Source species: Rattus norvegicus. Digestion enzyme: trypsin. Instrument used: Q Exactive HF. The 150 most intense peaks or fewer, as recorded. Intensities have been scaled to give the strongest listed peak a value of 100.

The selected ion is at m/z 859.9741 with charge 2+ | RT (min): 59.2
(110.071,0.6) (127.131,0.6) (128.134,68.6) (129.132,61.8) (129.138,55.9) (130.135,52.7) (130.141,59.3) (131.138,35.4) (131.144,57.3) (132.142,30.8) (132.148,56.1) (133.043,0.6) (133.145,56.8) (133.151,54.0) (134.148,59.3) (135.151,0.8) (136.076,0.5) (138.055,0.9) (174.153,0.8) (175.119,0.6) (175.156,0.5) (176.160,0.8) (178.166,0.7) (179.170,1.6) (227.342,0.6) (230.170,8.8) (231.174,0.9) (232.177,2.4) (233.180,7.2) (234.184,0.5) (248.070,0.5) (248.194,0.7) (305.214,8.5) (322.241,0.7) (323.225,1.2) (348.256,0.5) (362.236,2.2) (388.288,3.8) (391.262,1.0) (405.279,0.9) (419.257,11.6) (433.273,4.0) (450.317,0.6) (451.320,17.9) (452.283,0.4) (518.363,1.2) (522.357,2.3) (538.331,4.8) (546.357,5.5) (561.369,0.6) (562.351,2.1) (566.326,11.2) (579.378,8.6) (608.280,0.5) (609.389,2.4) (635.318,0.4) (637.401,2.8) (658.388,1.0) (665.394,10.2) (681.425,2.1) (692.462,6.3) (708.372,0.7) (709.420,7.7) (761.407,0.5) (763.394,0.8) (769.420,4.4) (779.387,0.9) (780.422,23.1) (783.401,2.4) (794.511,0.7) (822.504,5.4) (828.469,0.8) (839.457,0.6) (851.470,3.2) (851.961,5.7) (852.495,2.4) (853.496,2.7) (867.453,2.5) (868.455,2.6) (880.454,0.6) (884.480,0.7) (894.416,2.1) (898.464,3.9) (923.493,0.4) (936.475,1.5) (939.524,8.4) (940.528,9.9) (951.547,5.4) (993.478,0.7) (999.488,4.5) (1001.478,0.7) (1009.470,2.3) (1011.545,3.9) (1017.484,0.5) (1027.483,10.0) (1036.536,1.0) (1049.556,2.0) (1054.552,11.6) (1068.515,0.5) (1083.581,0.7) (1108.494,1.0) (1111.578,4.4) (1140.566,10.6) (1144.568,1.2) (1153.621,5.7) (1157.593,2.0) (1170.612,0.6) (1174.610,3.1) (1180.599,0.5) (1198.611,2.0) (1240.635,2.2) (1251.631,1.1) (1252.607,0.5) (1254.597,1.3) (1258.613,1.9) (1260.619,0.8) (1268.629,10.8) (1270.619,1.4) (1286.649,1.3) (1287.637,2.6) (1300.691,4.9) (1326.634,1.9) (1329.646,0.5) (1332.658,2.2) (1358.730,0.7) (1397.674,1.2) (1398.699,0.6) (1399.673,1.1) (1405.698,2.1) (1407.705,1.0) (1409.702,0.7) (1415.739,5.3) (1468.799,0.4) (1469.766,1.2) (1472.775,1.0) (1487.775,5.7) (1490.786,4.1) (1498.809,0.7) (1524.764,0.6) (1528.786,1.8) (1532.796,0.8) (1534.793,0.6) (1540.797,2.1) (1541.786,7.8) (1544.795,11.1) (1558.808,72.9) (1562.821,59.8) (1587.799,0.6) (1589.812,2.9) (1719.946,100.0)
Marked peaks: 127.131 = reporter ion; 128.134 = reporter ion; 129.132 = reporter ion; 129.138 = reporter ion; 130.135 = reporter ion; 130.141 = reporter ion; 131.138 = reporter ion; 131.144 = reporter ion; 132.142 = reporter ion; 132.148 = reporter ion; 133.043 = imm. C(cam); 133.145 = reporter ion; 133.151 = reporter ion; 134.148 = reporter ion; 135.151 = reporter ion; 305.214 = cleaved tag; 391.262 = a1; 419.257 = b1; 451.320 = y1; 538.331 = a2; 561.369 = y2-H2O; 562.351 = y2-NH3; 566.326 = b2; 579.378 = y2; 637.401 = a3; 665.394 = b3; 692.462 = y3; 763.394 = b4-NH3; 780.422 = b4; 839.457 = a5; 852.495 = y4; 867.453 = b5; 868.455 = b5 13C; 939.524 = y5; 940.528 = y5 13C; 999.488 = a6; 1009.470 = b6-H2O; 1027.483 = b6; 1036.536 = y6-H2O; 1054.552 = y6; 1140.566 = b7; 1153.621 = y7; 1240.635 = a8; 1268.629 = b8; 1300.691 = y8
Sequence: [TMTpro]-NFVDSC[Carbamidomethyl]LQK[TMTpro] (0.99)
PTMs: a TMTpro tag on the N-terminus, carbamidomethylation on C6 and a TMTpro tag on K9
Precursor error: +1.1 ppm
Intensity explained: 66%
Bonds covered: 8 of 8
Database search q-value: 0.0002
Residues whose order the peaks leave open: none